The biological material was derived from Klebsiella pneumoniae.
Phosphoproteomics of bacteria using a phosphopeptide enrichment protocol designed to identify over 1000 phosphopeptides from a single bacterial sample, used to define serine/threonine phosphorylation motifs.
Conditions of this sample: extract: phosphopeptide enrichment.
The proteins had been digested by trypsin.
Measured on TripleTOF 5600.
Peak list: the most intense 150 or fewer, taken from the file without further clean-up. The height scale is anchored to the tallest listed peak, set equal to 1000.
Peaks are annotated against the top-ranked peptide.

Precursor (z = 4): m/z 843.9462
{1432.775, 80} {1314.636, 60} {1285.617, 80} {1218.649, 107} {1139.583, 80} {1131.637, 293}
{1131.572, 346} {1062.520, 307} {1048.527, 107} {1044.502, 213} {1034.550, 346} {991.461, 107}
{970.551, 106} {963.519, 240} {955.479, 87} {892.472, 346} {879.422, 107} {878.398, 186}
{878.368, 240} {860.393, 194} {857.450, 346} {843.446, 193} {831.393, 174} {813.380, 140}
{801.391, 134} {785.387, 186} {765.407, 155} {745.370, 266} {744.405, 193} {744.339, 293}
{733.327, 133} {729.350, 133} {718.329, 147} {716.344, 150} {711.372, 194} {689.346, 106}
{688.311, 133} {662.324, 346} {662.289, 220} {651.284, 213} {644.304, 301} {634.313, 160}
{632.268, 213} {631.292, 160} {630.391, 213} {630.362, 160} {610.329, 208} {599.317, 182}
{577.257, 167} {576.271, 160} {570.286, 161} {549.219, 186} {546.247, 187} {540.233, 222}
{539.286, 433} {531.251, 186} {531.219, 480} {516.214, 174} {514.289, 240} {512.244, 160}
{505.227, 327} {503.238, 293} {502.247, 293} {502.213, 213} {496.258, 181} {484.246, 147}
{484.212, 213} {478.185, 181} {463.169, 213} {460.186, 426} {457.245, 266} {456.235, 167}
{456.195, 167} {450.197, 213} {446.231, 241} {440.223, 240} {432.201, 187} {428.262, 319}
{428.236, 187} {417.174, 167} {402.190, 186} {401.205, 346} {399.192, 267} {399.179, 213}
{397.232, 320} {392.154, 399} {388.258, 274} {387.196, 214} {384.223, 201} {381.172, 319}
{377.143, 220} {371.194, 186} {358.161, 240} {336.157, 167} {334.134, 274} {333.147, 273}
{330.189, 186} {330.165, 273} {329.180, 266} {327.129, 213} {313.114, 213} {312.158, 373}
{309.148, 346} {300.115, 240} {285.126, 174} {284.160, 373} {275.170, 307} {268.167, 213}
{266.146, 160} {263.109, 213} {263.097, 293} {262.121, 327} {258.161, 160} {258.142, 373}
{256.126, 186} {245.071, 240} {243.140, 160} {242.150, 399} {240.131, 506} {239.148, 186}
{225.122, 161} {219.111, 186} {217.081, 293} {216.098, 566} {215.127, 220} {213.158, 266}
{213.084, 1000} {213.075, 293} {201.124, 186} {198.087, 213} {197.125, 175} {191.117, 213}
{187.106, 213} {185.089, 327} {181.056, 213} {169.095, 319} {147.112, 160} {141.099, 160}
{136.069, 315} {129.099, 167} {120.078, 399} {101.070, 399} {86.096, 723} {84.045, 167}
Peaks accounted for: 86.096 (imm. L/I) | 531.219 (b6-H2O) | 460.186 (b5-H2O) | 284.160 (internal VSP) | 258.142 (y2-NH3) | 312.158 (internal PDV) | 401.205 (internal AITD) | 662.324 (b7) | 892.472 (y7) | 1034.550 (y9) | 262.121 (internal GGF) | 275.170 (y2) | 1062.520 (b11) | 644.304 (b7-H2O) | 217.081 (b2) | 388.258 (y3) | 330.165 (internal ITD) | 399.192 (internal PDVS) | 457.245 (internal LQSQ) | 745.370 (b8-H2O) | 358.161 (internal DEI) | 963.519 (y8) | 1044.502 (b11-H2O) | 313.114 (b4-H2O) | 450.197 (a5) | 630.391 (y5) | 860.393 (b9-H2O) | 878.398 (b9) | 478.185 (b5) | 84.045 (imm. E-H2O) | 147.112 (y1) | 765.407 (y14^2+) | 991.461 (b10) | 1218.649 (y11)
Top candidate: TDGGFAITDIALQSQIVLPDVSPAAFDEIIQK, probability 0.90
Molecular formula: C152H242N36O50 | Precursor error: +1.7 ppm | Matched intensity: 28% | Bonds covered: 15 of 31